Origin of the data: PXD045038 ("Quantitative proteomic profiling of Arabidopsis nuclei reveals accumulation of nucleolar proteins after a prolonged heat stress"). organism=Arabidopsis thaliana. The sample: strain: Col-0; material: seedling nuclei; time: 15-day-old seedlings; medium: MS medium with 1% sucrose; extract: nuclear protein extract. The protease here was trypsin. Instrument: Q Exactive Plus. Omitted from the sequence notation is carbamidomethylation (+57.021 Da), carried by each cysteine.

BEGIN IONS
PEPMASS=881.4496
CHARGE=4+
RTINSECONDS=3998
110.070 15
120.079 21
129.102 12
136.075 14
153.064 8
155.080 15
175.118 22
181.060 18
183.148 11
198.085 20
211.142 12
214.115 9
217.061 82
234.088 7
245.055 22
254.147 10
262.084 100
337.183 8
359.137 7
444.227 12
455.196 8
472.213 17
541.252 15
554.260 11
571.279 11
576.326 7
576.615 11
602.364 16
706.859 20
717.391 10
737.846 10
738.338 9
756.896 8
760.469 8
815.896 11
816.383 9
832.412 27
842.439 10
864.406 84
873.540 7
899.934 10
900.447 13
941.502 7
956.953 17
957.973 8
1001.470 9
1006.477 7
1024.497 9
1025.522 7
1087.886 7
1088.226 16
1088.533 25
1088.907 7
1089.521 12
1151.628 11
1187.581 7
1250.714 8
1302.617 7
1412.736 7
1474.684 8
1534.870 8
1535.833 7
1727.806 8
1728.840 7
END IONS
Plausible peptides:
1. M[+15.9949]NPLVSLLHLYDVVNAPGVTADVSHM[+15.9949]DTGAVVR, probability 98%
Molecular formula: C153H248N42O49S2
Calculated monoisotopic mass: 3521.7647 Da
Backbone bonds with an ion: 18 of 32
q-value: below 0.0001
Observed mass: 3521.769 Da
Residues whose order the peaks leave open: M1-N2, S6-D12, G18-V19, T20-A21, H25-M26, T28-V32
Assignments: 262.084 is b2, 864.406 is y17 2+, 832.412 is y17-CH4SO 2+, 1088.533 is y10, 245.055 is b2-NH3, 175.118 is y1, 198.085 is b2-CH4SO, 706.859 is b12 2+, 956.953 is y19 2+, 472.213 is b4, 1088.226 is y31 3+ iso1, 602.364 is y6, 155.080 is int PG, 110.070 is immonium H, 136.075 is immonium Y, 211.142 is int PL, 444.227 is a4, 554.260 is b5-NH3, 815.896 is y16 2+, 183.148 is int PL-CO, 576.615 is y17 3+, 571.279 is b5, 254.147 is int PGV, 717.391 is y7, 737.846 is y14 2+, 899.934 is y18 2+, 214.115 is int VN, 1001.470 is y9, 1474.684 is y14, 455.196 is b4-NH3, 1727.806 is y17, 1302.617 is y12, 1087.886 is y31 3+, 1187.581 is y11, 1006.477 is y20 2+, 1412.736 is b12, 359.137 is b3, 234.088 is a2